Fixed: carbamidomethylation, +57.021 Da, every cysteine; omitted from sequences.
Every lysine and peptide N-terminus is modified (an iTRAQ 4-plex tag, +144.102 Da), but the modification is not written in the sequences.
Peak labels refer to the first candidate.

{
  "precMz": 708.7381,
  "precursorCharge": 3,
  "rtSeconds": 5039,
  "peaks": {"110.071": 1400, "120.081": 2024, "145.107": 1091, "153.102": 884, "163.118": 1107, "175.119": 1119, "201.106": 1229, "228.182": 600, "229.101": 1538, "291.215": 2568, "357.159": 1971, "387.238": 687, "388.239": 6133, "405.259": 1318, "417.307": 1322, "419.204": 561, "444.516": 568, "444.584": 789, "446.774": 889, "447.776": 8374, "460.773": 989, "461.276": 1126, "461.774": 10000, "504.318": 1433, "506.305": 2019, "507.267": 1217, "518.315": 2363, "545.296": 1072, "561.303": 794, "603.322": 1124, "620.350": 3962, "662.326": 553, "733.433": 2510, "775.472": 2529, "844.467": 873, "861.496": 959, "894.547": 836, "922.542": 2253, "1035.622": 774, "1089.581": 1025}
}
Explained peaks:
y1 +K 291.215
y2 +N 405.259
y3 +T 506.305
y4 +N 620.350
y5 +I 733.433
y6 +Q 861.496
y8 +PM 1089.581
y8 2+ 545.296
b1 +K 417.307
b4 +PFN 775.472
b4 2+ 388.239
b5 +F 922.542
b5 2+ 461.774
b6 +L 1035.622
b6 2+ 518.315
y4-NH3 603.322
y6-NH3 844.467
a5 894.547
int PM-CO 201.106
int PM 229.101
int PMQ 357.159
imm(F) 120.081
Best hit: KPFNFLPMQINTNK 99%
Elemental formula: C90[13C]9H158N23[15N]3O23S; Monoisotopic mass: 2123.1927 Da; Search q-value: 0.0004; Protein: Pericentriolar material 1 protein (PCM1, Q15154); Species: Homo sapiens; Neutral mass: 2123.192 Da

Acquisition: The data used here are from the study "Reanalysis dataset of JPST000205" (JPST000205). The sample was prepared from Homo sapiens. Conditions of this sample: strain: HCT116; material: cells; health: colorectal cancer; itraq mix: metastatic clone (116, 117) vs non-metastatic parent clone (114, 115). The proteins had been digested by trypsin. Analysis was carried out on LTQ Orbitrap Velos.